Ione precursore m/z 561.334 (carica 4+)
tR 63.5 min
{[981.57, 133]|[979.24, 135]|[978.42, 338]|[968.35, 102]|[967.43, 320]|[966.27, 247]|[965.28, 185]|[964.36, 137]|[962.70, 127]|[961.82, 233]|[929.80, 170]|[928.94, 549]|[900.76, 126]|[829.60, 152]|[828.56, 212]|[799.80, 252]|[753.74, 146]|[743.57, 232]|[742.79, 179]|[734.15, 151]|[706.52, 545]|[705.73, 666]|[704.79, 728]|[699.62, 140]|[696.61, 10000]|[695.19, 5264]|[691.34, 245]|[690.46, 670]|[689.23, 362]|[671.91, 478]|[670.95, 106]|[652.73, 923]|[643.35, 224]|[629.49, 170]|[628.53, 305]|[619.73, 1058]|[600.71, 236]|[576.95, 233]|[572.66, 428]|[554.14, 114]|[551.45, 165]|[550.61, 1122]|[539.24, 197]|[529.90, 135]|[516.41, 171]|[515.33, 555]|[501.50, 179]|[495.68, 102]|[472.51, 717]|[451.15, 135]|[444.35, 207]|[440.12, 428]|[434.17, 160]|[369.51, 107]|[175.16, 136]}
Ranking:
* [TMTpro]-K[TMTpro]YQDRDSLIAGVIR, 0.99
Molecular formula: C87[13C]14H170N24[15N]4O28; Explained intensity: 18%; Bond coverage: 9 of 13; Source protein: TBC1 domain family member 17 (TBC1D17, Q9HA65); Organism: Homo sapiens; Observed mass: 2241.307 Da; Order not fixed by the main ion series: K1-Y2, Q3-D4, S7-L8, I13-R14
Ion assignments:
  550.61 y10++
  619.73 b11+++
  652.73 b12+++
  472.51 y9++
  515.33 y5
  671.91 y12++
  628.53 y6
  828.56 y8
  444.35 y4
  516.41 y5 isotope

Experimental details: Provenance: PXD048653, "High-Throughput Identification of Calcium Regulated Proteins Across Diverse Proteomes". The sample was obtained from Homo sapiens. Experimental condition: strain: HEK293T; material: cell lysate, soluble fraction after heating; treatment: thermal gradient 42-62 °C (PISA); fraction: 2. Protein cleavage by trypsin. MS/MS on Orbitrap Eclipse, fragmentation by CID. Fragments were measured at unit resolution, so match them within 0.5 m/z.